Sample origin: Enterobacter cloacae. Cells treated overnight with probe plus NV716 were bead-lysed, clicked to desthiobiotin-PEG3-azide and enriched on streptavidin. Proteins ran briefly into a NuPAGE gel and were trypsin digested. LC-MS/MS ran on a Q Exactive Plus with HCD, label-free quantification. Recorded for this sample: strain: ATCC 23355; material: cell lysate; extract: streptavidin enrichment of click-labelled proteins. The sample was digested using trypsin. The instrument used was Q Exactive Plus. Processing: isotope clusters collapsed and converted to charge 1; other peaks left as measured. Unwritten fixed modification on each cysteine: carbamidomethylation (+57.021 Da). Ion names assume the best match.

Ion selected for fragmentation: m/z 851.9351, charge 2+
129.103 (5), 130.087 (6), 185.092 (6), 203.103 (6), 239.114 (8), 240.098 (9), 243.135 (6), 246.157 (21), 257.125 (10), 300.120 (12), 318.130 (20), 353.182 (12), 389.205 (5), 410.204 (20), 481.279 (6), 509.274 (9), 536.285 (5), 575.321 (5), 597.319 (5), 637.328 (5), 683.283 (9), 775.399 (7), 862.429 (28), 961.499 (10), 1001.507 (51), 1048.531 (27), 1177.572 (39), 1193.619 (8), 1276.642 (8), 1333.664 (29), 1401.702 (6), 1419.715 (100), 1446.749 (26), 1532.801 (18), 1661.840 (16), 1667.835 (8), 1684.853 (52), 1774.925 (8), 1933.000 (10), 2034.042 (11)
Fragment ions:
y2: 246.157
y5: 575.321
y7: 775.399
y8: 862.429
y9: 961.499
y10: 1048.531
y11: 1177.572
y12: 1276.642
y13: 1333.664
y14: 1446.749
b2: 257.125
b2-H2O: 239.114
b2-NH3: 240.098
b3-NH3: 353.182
b4-NH3: 410.204
b5-NH3: 509.274
b6-H2O: 637.328
Candidates:
- QQLGVESVSAETLDAR, very strong, 99%
Monoisotopic mass: 1701.8533 Da
Mass error: +1.4 ppm
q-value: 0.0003
Protein match: Nuclear transport factor 2 family protein (HWQ14_10585, A0A7H8UDS9)
Residues: 161-176
Species: Enterobacter cloacae
Stretches of unproven order: A10-E11, T12-D14, A15-R16